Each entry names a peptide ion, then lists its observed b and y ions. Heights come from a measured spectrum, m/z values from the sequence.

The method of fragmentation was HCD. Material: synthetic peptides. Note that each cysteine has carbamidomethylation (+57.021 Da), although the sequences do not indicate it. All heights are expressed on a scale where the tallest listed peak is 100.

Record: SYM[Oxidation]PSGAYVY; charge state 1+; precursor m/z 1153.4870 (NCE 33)
182.081;4 y1
251.103;26 b2
281.150;14 y2
398.138;69 b3
582.223;5 b5
639.244;14 b6
710.281;50 b7
756.356;100 y7
873.345;29 b8
972.413;11 b9

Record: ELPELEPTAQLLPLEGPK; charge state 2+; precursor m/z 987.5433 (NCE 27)
301.187;6 y3
340.187;17 b3
469.229;35 b4
582.313;7 b5
632.369;10 y12^2
640.366;26 y6
711.356;13 b6
753.432;8 y14^2
753.451;8 y7
866.480;71 y16^2
994.593;8 y9
1065.630;3 y10
1263.731;100 y12
1392.773;21 y13
1731.953;3 y16

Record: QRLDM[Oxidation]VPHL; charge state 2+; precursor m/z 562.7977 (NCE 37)
132.102;12 y1
269.161;72 y2
285.167;9 b2
330.660;27 b5^2
366.214;78 y3
380.195;9 b6^2
497.250;12 b8^2
513.278;76 b4
660.313;88 b5
759.382;100 b6

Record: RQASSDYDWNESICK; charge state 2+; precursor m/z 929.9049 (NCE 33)
147.113;8 y1
307.143;100 y2
420.228;15 y3
462.196;4 b8^2
507.260;28 y4
555.236;19 b9^2
636.302;4 y5
645.295;41 b6
676.779;17 b11^2
808.358;6 b7
923.385;98 b8
936.424;8 y7
1109.465;24 b9
1223.508;15 b10
1352.550;20 b11
1439.582;15 b12

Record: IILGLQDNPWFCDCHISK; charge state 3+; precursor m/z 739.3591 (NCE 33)
147.113;12 y1
227.175;100 b2
234.145;31 y2
340.259;5 b3
347.229;11 y3
397.281;12 b4
460.192;2 y7^2
484.288;15 y4
510.365;2 b5
533.726;4 y8^2
644.318;27 y5
675.292;34 y10^2
732.313;7 y11^2
759.345;17 y6
789.827;2 y12^2
853.856;6 y13^2
867.493;5 b8
910.398;4 y14^2
919.376;51 y7
938.909;9 y15^2
995.451;10 y16^2
1066.444;60 y8
1252.524;15 y9
1349.577;64 y10
1463.620;7 y11
1578.646;6 y12

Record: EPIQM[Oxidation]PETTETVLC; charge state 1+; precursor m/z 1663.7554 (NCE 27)
468.245;7 b4
615.281;40 b5
722.339;11 y6
841.376;18 b7
942.424;17 b8
1043.471;16 b9
1049.482;100 y9
1172.514;17 b10
1196.517;13 y10
1273.562;22 b11
1324.576;8 y11
1372.630;32 b12
1485.714;23 b13

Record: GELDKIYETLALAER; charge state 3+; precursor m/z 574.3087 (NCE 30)
175.119;12 y1
187.071;13 b2
244.645;3 y4^2
280.164;3 y5^2
300.155;3 b3
304.162;5 y2
336.706;2 y6^2
375.199;39 y3
488.283;56 y4
525.261;6 b9^2
543.277;4 b5
559.320;100 y5
653.872;4 y11^2
656.361;9 b6
672.404;17 y6
767.927;7 y13^2
773.452;13 y7
819.425;8 b7
902.494;5 y8
948.467;11 b8
1049.515;19 b9
1065.557;8 y9